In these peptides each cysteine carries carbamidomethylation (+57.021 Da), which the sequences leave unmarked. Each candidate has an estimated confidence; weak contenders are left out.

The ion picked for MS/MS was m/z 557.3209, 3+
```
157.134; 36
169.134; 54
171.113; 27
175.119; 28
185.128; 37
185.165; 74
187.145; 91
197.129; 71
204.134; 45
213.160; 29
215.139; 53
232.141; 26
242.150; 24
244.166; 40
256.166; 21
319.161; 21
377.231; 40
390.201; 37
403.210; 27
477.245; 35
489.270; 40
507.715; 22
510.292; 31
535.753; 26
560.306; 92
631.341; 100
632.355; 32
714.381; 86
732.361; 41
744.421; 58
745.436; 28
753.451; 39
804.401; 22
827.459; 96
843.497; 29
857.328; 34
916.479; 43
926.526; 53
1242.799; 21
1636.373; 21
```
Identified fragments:
- y2, 204.134
- y3, 319.161
- y4, 390.201
- y5, 489.270
- y6, 560.306
- y7, 631.341
- y8, 744.421
- y9, 843.497
- b7, 714.381
- b8, 827.459
- b9, 926.526
- int. AAV, 242.150
- int. AAI, 256.166
Proposed peptide: DKLQSAAIVLAAVADGK
Confidence in the match: 99%
Elemental formula: C73H128N20O24 | Monoisotopic mass: 1668.9410 Da | Explained intensity: 41% | Bond coverage: 9 of 16 | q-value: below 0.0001 | Protein match: Alanine--tRNA ligase (alaS, Q1LQ59) | Residues: 794-810 | Order not shown by the fragments: D1-A7, G16-K17

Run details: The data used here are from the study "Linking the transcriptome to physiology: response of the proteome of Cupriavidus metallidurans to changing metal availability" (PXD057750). Sample organism: Cupriavidus metallidurans CH34. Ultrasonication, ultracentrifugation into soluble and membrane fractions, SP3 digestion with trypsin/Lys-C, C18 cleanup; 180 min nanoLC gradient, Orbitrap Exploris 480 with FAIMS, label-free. Sample details: medium: Tris-buffered mineral salt medium with sodium gluconate. Peptides were generated by digestion with trypsin. Run on Orbitrap Exploris 480, fragmented with HCD.